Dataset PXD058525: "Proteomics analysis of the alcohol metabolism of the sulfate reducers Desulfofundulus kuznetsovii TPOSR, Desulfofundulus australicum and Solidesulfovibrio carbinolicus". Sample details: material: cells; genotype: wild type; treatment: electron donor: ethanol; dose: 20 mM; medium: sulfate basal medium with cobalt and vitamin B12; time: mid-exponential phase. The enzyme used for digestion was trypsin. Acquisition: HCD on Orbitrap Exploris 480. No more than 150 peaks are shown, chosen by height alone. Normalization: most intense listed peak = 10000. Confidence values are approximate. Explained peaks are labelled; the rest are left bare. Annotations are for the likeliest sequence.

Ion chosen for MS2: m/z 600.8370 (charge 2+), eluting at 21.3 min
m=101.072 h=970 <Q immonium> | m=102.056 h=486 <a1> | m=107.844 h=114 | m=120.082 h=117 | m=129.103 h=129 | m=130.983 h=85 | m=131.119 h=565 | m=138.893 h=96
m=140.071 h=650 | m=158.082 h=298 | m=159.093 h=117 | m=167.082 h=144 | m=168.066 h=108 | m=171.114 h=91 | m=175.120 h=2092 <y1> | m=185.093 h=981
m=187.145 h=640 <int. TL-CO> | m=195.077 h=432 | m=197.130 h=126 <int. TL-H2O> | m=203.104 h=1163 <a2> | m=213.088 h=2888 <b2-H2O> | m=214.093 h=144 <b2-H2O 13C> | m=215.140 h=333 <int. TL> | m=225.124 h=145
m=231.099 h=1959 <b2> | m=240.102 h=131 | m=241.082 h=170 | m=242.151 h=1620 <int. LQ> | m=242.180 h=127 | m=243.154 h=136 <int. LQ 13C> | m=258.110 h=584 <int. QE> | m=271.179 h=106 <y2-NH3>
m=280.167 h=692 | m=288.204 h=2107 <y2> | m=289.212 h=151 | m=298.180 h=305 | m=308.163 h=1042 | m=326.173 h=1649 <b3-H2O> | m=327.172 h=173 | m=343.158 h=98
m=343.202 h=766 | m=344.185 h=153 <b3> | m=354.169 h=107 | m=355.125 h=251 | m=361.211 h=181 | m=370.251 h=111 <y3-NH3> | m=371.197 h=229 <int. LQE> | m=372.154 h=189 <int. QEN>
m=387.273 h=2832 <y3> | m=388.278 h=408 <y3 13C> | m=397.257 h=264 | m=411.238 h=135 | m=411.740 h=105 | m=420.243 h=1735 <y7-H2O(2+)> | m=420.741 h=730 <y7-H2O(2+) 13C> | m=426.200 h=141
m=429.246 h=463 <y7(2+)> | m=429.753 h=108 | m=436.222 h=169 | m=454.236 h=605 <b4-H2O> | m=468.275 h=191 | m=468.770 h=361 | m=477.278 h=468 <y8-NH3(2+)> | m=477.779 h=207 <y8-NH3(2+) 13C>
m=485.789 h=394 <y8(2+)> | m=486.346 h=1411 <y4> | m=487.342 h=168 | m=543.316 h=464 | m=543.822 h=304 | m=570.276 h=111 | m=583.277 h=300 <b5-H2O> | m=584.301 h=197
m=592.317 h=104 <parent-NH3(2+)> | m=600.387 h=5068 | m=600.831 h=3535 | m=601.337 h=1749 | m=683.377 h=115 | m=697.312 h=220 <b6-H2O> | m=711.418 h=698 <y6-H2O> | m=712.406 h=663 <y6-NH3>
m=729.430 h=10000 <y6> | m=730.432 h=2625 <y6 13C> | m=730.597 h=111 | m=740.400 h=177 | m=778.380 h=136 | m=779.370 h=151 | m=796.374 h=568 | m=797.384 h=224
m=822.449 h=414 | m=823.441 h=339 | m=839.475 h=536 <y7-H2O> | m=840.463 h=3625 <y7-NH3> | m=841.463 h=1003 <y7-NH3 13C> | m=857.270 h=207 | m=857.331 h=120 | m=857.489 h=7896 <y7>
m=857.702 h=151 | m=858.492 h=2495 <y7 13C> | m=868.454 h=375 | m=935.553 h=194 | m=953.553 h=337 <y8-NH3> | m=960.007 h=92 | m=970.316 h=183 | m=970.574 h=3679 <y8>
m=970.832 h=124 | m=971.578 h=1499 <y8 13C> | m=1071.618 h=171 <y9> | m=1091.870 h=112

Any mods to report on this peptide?
No.

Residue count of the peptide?
It has 10 residues.

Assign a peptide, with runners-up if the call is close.
1. ETLQENVVLR	0.99

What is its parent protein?
Chaperone protein HtpG (htpG, A0A4P6HHB8, Solidesulfovibrio carbinolicus), residues 328 to 337.

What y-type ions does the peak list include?
y1, y2, y3, y4, y6, y7, y8 and y9.